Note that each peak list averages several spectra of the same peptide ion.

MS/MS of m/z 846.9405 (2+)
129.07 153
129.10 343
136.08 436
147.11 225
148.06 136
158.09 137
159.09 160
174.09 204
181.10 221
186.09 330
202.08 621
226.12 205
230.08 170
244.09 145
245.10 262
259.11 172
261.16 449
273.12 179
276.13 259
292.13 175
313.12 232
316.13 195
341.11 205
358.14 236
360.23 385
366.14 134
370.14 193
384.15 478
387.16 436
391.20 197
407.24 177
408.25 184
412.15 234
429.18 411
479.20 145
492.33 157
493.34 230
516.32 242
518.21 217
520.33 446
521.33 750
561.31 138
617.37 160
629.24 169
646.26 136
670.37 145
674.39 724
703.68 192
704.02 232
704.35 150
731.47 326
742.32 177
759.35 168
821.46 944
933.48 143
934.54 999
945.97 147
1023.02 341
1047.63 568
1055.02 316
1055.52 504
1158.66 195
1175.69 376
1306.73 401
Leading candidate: NSGQMQIIFGTGVVNK - confident
Formula: C73H121N21O23S
Calculated monoisotopic mass: 1691.8665 Da
Intensity explained: 49%
Residues the ladder does not order: N1-S2, G12-V13
Fragment matches: 129.10 = y1-H2O, 147.11 = y1, 158.09 = internal-GQ-CO, 174.09 = a2, 186.09 = internal-GQ, 202.08 = b2, 259.11 = b3, 261.16 = y2, 273.12 = internal-SGQ, 360.23 = y3, 370.14 = b4-NH3, 387.16 = b4, 516.32 = y5, 518.21 = b5, 617.37 = y6, 629.24 = b6-NH3, 646.26 = b6, 674.39 = y7, 742.32 = b7-NH3, 759.35 = b7, 821.46 = y8, 934.54 = y9, 1047.63 = y10, 1158.66 = y11-NH3, 1175.69 = y11, 1306.73 = y12

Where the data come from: The sample material stems from Escherichia coli. Fragmentation mode: HCD.